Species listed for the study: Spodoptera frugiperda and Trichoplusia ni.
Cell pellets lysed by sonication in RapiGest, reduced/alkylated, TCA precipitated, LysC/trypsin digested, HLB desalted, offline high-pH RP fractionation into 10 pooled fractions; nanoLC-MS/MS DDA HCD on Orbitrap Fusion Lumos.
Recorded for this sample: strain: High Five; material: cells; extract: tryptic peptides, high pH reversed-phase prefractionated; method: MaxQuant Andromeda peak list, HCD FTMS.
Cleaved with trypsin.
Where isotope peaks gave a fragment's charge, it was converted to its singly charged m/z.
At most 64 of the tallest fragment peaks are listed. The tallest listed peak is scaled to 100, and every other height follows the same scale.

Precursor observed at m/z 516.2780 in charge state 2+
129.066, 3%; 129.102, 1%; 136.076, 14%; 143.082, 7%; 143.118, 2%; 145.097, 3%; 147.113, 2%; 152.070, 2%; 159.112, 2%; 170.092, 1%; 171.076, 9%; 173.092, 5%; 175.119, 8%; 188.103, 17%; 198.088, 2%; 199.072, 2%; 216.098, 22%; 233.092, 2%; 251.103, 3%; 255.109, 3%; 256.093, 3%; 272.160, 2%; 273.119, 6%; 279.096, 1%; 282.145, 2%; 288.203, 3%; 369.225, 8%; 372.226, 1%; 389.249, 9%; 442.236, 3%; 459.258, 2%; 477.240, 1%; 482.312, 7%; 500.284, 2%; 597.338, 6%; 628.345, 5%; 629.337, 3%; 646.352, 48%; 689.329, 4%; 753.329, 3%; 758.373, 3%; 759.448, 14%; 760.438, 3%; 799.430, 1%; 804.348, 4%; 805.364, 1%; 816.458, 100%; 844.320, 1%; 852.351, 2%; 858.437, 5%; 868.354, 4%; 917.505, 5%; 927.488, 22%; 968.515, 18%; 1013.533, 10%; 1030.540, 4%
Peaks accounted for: 175.119 y1; 188.103 a2; 198.088 b2-H2O; 199.072 b2-NH3; 216.098 b2; 255.109 b3-H2O; 256.093 b3-NH3; 272.160 internal TGL; 273.119 b3; 288.203 y2; 372.226 y3-NH3; 389.249 y3; 459.258 y8²⁺; 500.284 y4-NH3; 628.345 y5-H2O; 646.352 y5; 799.430 y7-NH3; 816.458 y7; 917.505 y8
First choice: NTGLEQTIR
Certainty: almost certain
Alternatives: none close
Mods: none; Formula: C42H74N14O16; Theoretical neutral mass: 1030.5407 Da; Intensity explained: 57%; Bond coverage: 7 of 8; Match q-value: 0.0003; Protein: LOW QUALITY PROTEIN: patronin-like (LOC113493110, A0A7E5VEM0); Protein positions: 1292-1300; Precursor neutral mass: 1030.541 Da